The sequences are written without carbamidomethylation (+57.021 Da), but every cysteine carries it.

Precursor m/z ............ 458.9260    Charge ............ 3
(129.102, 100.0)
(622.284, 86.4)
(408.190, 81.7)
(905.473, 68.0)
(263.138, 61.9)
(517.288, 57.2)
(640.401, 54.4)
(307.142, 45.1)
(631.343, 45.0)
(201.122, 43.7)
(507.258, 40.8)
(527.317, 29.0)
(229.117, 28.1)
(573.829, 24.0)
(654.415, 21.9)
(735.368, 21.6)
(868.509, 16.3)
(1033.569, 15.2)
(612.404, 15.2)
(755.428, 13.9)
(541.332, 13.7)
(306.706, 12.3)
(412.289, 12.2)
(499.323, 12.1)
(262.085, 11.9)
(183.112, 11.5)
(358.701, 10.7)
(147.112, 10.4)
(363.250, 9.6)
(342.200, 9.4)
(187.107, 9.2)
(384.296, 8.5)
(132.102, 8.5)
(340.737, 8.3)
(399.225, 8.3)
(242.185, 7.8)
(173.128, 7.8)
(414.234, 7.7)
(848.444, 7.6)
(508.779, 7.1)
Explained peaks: {"129.102": "y1-H2O", "622.284": "y5", "408.190": "y3", "905.473": "y8", "517.288": "y9++", "640.401": "b6", "307.142": "y2", "631.343": "y11++", "201.122": "a2", "507.258": "y4", "527.317": "b5", "229.117": "b2", "573.829": "y10++", "735.368": "y6", "868.509": "b8", "1033.569": "y9", "612.404": "a6", "412.289": "int(IKGL)", "499.323": "a5", "262.085": "int(TC)", "147.112": "y1", "342.200": "b3", "399.225": "int(GLLD)", "242.185": "int(IK)", "414.234": "int(DIKG)", "848.444": "y7", "508.779": "y9-NH3++"}
What it could be:
- LDIKGLLDVTCK	secure
Modifications: only the fixed ones | Chemical formula: C60H107N15O19S | Theoretical neutral mass: 1373.7588 Da | Error: -1.9 ppm | Backbone bonds with an ion: 11 of 11 | Protein match: S-phase kinase-associated protein 1 (SKP1, P63208) | Protein positions: 110-121 | Protein's organism: Homo sapiens | Precursor neutral mass: 1373.756 Da | Order not fixed by the main ion series: none

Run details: Sample source (organism): Homo sapiens. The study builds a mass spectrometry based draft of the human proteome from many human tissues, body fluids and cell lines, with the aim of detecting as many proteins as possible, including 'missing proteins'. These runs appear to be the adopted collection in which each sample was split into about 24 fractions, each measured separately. Fragmentation was carried out by HCD.